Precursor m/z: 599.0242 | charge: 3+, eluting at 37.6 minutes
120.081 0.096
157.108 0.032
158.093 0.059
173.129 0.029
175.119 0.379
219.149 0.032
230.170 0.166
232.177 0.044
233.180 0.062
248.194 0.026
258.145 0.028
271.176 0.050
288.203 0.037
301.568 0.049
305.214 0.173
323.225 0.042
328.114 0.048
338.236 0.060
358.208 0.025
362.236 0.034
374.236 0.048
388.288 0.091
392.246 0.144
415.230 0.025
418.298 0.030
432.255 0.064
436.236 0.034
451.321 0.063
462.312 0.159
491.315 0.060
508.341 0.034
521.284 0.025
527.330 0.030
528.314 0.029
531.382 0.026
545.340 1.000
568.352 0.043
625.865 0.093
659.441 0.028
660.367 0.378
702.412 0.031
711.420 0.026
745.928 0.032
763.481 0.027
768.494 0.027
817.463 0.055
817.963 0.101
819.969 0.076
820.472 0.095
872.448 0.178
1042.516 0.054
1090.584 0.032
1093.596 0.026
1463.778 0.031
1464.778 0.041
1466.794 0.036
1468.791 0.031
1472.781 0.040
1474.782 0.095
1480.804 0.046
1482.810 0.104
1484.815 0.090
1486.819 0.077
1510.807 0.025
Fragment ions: 175.119 -> y1 +R, 288.203 -> y2 +L, 432.255 -> y4 +GS, 545.340 -> y5 +L, 660.367 -> y6 +D, 872.448 -> y8 +PD, 702.412 -> y10++ +VK(tmtpro), 392.246 -> b1 +(tmtpro)-S, 491.315 -> b2 +V, 462.312 -> b3++ +K(tmtpro), 568.352 -> b5++ +PD, 625.865 -> b6++ +D, 157.108 -> y1-H2O, 158.093 -> y1-NH3, 271.176 -> y2-NH3, 358.208 -> y3-NH3, 415.230 -> y4-NH3, 527.330 -> y5-H2O, 528.314 -> y5-NH3, 745.928 -> b9-NH3++, 258.145 -> internal LGS, 328.114 -> internal PDD, 305.214 -> intact tag
Possible sequences:
#1 (tmtpro)-SVK(tmtpro)PDDLGSLR (0.99)
Modifications: a TMTpro tag on the N-terminus and a TMTpro tag on K3; Formula: C66[13C]14H137N17[15N]4O24; Precursor mass error: +0.6 ppm; Share of listed intensity explained: 59%; Bond coverage: 8 of 10; Observed mass: 1794.051 Da

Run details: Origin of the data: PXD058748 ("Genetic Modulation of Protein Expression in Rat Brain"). Species: Rattus norvegicus. Conditions of this sample: material: whole brain. Cleavage enzyme: trypsin. Instrument: Orbitrap Fusion, HCD.